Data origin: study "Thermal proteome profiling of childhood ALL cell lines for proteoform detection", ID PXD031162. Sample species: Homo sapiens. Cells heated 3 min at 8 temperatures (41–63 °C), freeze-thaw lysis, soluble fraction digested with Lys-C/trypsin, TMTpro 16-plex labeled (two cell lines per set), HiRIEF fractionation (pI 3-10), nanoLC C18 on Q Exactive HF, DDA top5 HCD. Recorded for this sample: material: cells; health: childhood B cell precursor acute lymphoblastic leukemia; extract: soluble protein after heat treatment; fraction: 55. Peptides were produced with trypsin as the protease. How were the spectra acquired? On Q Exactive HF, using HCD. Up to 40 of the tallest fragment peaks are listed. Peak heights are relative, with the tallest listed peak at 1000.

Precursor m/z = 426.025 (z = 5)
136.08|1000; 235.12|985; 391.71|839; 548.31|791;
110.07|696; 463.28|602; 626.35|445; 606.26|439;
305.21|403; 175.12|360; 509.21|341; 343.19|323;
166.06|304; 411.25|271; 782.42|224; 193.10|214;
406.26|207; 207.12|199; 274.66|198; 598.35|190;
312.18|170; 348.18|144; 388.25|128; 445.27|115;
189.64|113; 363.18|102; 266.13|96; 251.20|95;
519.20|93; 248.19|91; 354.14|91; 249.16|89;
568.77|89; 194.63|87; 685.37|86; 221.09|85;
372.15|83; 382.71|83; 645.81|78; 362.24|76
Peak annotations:
m/z 175.12: y1
m/z 312.18: y2
m/z 411.25: y3
m/z 548.31: y4
m/z 274.66: y4^2+
m/z 685.37: y5
m/z 343.19: y5^2+
m/z 782.42: y6
m/z 391.71: y6^2+
m/z 645.81: y10^2+
m/z 406.26: b1
m/z 463.28: b2
m/z 626.35: b3
m/z 568.77: y9-NH3^2+
m/z 445.27: b2-H2O
m/z 598.35: a3
m/z 193.10: int. GY-CO
m/z 207.12: int. PH-CO
m/z 221.09: int. GY
m/z 235.12: int. PH
m/z 266.13: int. HQ
m/z 363.18: int. PHQ
m/z 372.15: int. QQD
m/z 509.21: int. HQQD
m/z 606.26: int. PHQQD
m/z 110.07: imm. H
m/z 136.08: imm. Y
m/z 305.21: tag ion
Peptide: [+304.2071]-TGYLPHQQDPHHVHR
Estimated confidence: confident
PTMs: a TMTpro tag on the N-terminus | Chemical formula: C88[13C]7H141N29[15N]2O25 | Theoretical neutral mass: 2125.0890 Da | Share of listed intensity explained: 87% | Protein: DmX-like protein 1 (DMXL1, Q9Y485) | Organism: Homo sapiens | Observed mass: 2125.089 Da | Order not fixed by the main ion series: L4-P5, H6-D9